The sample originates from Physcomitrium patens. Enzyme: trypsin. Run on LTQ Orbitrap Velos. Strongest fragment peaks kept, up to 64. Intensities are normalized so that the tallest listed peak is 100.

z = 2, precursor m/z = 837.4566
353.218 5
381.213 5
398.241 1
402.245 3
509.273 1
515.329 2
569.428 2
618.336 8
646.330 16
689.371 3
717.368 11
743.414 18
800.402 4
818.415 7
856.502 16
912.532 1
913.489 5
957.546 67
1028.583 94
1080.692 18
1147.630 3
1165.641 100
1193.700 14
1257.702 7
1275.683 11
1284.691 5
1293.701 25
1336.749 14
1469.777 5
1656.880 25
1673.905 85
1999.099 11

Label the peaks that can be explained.
a4 (353.218), b4 (381.213), int GVIQ (398.241), y4 (402.245), b5 (509.273), y5 (515.329), a6 (618.336), b6 (646.330), a7 (689.371), b7 (717.368), y7 (743.414), b8-H2O (800.402), b8 (818.415), y8 (856.502), b9-H2O (913.489), y9 (957.546), y10 (1028.583), y11-H2O (1147.630), y11 (1165.641), y12-H2O (1275.683), y12 (1293.701), p (1673.905)

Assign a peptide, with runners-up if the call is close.
* (-17.03)-QGVIQHATINNLGIGR (prob. 0.99)